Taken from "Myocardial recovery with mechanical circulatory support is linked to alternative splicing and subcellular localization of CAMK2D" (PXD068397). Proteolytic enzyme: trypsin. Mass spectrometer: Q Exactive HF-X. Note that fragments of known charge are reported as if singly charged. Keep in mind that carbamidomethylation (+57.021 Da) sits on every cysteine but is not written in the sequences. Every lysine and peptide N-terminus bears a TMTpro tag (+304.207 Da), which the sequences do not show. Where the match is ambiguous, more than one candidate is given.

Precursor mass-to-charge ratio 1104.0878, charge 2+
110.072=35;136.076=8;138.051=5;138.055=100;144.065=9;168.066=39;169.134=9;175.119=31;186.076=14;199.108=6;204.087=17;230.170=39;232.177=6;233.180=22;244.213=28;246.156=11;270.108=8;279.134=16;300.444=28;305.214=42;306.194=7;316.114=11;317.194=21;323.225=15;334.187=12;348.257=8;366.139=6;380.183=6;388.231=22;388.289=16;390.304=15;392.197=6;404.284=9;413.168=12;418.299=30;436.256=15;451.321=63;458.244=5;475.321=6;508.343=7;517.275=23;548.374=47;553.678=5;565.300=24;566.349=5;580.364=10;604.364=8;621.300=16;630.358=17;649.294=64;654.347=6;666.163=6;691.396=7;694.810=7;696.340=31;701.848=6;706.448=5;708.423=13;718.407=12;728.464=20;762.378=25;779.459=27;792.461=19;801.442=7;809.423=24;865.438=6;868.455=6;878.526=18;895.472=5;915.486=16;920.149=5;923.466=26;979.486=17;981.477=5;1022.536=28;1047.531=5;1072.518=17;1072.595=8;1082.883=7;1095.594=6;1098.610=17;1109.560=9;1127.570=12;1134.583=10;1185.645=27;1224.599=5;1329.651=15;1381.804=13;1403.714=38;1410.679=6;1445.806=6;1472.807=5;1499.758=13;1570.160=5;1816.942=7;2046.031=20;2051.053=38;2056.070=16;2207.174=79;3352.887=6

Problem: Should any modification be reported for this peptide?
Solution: No modification to report.

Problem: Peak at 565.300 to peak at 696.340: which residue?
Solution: The gap is 131.040, which matches methionine (M), residue mass 131.040.

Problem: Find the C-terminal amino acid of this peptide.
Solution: Lysine, i.e. K.

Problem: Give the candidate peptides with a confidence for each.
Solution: MEMINVSGYVAQEK (almost certain, 99%)

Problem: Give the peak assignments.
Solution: 2207.174 parent, 451.321 y1, 305.214 tag ion, 696.340 b3, 1022.536 b6, 779.459 y4, 1185.645 y8, 923.466 b5, 565.300 b2, 809.423 b4, 878.526 y5, 1098.610 y7, 436.256 b1, 1329.651 b9, 708.423 y3, 1499.758 b11, 580.364 y2, 1109.560 b7, 136.076 immonium Y, 691.396 y3-NH3, 895.472 a5, 458.244 MINV internal

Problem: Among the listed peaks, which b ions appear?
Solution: b1, b2, b3, b4, b5, b6, b7, b9 and b11.

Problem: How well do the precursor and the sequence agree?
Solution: m/z calculated: 1104.0884. Resulting error: -0.6 ppm.

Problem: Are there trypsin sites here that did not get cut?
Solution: No missed cleavages.